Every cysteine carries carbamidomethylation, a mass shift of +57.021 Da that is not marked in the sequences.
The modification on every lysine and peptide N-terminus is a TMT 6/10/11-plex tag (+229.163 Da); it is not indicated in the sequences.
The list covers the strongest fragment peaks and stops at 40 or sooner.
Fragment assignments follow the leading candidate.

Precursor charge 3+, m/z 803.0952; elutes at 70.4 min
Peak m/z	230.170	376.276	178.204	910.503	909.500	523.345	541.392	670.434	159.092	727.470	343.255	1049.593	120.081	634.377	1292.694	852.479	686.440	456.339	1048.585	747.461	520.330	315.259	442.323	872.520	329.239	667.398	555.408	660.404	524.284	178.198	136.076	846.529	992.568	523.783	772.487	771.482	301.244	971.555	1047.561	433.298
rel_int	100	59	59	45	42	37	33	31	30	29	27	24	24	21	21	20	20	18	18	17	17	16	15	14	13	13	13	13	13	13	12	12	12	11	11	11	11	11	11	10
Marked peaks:
y1 +K 376.276
b1 +V 329.239
b2 +L 442.323
b3 +V 541.392
b4 +W 727.470
b6 +PM(ox) 971.555
y4-64 686.440
y5-64 872.520
a1 301.244
imm(F) 120.081
imm(W) 159.092
cleaved tag 230.170
First choice: VLVWPM(ox)EFSHWM(ox)NIK
Probability: 90%
Modifications: oxidation on M6 and oxidation on M12 | Elemental formula: C108[13C]8H173N23[15N]2O26S2 | Calculated monoisotopic mass: 2406.2634 Da | Mass error: +0.1 ppm | Bond coverage: 6 of 14
Apparently also in the isolation window: IIVDTYGGWGAHGGGAFSGK (3+, m/z 803.43): y2 433.298, b2 456.339, y3 520.330, b3 555.408, y4 667.398, b4 670.434, b5 771.482, y7 852.479, y8 909.500, b8 1048.585

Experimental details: Origin (species): Mus musculus. For digestion, trypsin was used. Instrument: Orbitrap Fusion Lumos, HCD.